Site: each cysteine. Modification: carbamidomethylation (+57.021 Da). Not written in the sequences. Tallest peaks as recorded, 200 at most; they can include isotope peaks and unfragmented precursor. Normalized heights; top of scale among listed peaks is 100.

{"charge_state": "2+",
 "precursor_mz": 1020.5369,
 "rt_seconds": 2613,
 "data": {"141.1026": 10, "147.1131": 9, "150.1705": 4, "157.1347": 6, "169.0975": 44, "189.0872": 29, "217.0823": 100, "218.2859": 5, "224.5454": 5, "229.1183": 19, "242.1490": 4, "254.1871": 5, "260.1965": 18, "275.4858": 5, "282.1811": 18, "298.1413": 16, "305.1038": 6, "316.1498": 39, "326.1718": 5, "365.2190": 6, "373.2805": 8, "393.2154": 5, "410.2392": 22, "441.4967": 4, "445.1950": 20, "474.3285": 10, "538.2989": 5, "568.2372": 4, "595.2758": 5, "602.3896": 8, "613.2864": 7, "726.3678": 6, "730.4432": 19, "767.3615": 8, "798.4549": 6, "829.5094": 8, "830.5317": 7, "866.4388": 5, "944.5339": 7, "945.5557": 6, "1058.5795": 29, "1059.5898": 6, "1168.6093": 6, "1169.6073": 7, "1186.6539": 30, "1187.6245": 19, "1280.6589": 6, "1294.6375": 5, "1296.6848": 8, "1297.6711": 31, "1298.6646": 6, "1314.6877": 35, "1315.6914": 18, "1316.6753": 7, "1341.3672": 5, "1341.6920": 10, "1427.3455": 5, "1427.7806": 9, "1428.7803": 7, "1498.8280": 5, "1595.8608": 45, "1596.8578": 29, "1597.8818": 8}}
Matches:
#1 SEVEPAIQQNDVQQTLLK (99%)
Theoretical neutral mass: 2039.0535 Da
Organism: Sordaria macrospora
Precursor neutral mass: 2039.059 Da
Residues the ladder does not order: S1-E2
Peak identities:
mz,ion
217.0823,b2
1595.8608,y14
169.0975,int. PA
316.1498,b3
1314.6877,y11
1297.6711,y11-17
1186.6539,y10
1058.5795,y9
189.0872,a2
1596.8578,y14 isotope
410.2392,int. PAIQ
445.1950,b4
730.4432,y6
229.1183,int. EV
282.1811,int. PAI
1315.6914,y11 isotope
260.1965,y2
298.1413,b3-18
141.1026,int. PA-28
474.3285,y4
1427.7806,y12
147.1131,y1
829.5094,y7
1296.6848,y11-18
373.2805,y3
602.3896,y5
944.5339,y8
1428.7803,y12 isotope
613.2864,b6
1169.6073,y10-17
1298.6646,y11-17 isotope
726.3678,b7
1059.5898,y9 isotope
798.4549,y14(2+)
1168.6093,y10-18
595.2758,b6-18
538.2989,int. PAIQQ
1498.8280,y13
326.1718,int. VEP
242.1490,int. IQ

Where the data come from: Species: Sordaria macrospora. Sample details: genotype: wild type; medium: SWG medium. Digestion: trypsin. Instrument: Q Exactive HF (fragmentation by HCD).